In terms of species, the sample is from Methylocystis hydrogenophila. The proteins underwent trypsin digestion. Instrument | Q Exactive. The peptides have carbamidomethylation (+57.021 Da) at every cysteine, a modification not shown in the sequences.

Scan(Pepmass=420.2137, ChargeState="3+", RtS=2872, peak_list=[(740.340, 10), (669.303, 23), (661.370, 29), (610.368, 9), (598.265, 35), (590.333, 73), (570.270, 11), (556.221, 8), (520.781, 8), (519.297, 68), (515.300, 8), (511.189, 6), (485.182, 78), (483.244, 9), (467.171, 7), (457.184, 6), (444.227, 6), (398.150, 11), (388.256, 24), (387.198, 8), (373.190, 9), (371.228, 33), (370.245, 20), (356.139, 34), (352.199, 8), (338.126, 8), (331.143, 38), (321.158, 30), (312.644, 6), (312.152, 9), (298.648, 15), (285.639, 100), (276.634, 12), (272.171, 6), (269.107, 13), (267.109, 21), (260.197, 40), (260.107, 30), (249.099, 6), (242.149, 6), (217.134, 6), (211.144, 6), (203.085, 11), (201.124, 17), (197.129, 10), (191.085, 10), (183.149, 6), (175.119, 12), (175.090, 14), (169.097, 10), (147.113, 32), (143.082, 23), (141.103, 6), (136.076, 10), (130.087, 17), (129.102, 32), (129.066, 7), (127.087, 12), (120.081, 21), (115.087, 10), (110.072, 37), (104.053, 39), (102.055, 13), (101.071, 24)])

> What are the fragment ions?
147.11 is y1 +K; 260.20 is y2 +L; 388.26 is y3 +Q; 519.30 is y4 +M; 590.33 is y5 +A; 661.37 is y6 +A; 520.78 is y9(2+) +HEI; 356.14 is b3 +SMH; 485.18 is b4 +E; 598.27 is b5 +I; 669.30 is b6 +A; 740.34 is b7 +A; 129.10 is y1-18; 130.09 is y1-17; 370.25 is y3-18; 371.23 is y3-17; 338.13 is b3-18; 467.17 is b4-18; 191.09 is a2; 457.18 is a4; 570.27 is a5; 115.09 is int(AA-28); 143.08 is int(AA); 175.09 is int(AM-28); 203.09 is int(AM); 242.15 is int(QL); 249.10 is int(HE-18); 260.11 is int(MQ); 267.11 is int(HE); 269.11 is int(MH); 331.14 is int(AMQ); 373.19 is int(MQL); 398.15 is int(MHE); 444.23 is int(AMQL); 101.07 is immonium Q; 102.06 is immonium E; 104.05 is immonium M; 110.07 is immonium H

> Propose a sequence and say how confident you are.
SMHEIAAMQLK (confidence 99%)

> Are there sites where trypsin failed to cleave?
No site was missed.